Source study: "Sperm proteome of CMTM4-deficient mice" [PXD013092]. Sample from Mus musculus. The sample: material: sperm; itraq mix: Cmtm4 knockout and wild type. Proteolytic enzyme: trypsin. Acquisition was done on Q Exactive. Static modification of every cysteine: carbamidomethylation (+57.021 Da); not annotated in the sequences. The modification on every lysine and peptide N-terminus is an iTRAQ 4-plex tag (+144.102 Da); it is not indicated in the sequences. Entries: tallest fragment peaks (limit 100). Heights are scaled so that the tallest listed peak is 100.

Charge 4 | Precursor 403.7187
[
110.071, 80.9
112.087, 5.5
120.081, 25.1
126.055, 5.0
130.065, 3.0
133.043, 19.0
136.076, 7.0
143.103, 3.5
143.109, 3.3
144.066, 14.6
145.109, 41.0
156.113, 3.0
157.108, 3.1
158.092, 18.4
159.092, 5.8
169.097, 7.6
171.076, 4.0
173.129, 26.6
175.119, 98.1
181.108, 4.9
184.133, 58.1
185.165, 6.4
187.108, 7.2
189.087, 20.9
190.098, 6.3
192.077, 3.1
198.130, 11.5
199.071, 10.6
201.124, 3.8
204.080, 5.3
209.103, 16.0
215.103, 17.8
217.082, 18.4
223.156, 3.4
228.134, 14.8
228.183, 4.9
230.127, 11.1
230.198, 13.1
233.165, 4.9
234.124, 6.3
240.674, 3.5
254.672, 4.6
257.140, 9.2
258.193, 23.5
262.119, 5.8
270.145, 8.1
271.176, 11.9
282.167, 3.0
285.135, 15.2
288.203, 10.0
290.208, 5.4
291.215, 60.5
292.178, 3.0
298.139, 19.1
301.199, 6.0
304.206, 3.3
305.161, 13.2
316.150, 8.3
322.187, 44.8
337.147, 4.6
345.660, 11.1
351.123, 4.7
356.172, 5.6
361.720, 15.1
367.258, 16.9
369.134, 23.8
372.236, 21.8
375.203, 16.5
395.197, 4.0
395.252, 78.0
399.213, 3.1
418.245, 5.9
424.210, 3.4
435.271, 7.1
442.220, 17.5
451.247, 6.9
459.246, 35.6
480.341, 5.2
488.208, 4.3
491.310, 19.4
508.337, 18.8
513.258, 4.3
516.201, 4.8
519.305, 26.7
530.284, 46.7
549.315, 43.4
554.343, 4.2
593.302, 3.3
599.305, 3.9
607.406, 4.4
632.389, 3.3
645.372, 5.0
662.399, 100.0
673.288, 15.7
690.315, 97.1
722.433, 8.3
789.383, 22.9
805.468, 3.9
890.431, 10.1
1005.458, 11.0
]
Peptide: LHIVDTVCAHFR (confidence 0.99)
Elemental formula: C69[13C]3H114N21[15N]O18S | Calculated mass: 1610.8473 Da | Intensity explained: 65% | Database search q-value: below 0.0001 | Protein match: Chloride intracellular channel protein 3 (Clic3, Q9D7P7) | Residues: 181-192 | Organism: Mus musculus | Neutral mass: 1610.846 Da | Order not shown by the fragments: none
Fragment ions:
imm. H	110.071
imm. R-NH3	112.087
imm. F	120.081
imm. C(cam)	133.043
whole tag	145.109
y1-H2O+	157.108
y1-NH3+	158.092
int. TV-CO	173.129
y1+	175.119
int. AH-CO	181.108
int. VD-CO	187.108
int. DT-CO	189.087
b2++	198.130
int. DT-H2O	199.071
int. TV	201.124
int. AH	209.103
int. VD	215.103
int. DT	217.082
y3++	230.127
a1+	230.198
b3++	254.672
int. HF-CO	257.140
b1+	258.193
int. HF	285.135
int. VDT-H2O	298.139
b4++	304.206
y2-NH3+	305.161
int. VDT	316.150
y2+	322.187
y5-NH3++	337.147
y5++	345.660
int. AHF	356.172
b5++	361.720
a2+	367.258
int. CAH	369.134
y6++	395.197
b2+	395.252
prec-H2O++++	399.213
y3-NH3+	442.220
y3+	459.246
a3+	480.341
b3+	508.337
y4-NH3+	513.258
int. CAHF	516.201
y4+	530.284
b4+	607.406
y5-NH3+	673.288
y5+	690.315
b5+	722.433
y6+	789.383
b6-H2O+	805.468
y7+	890.431
y8+	1005.458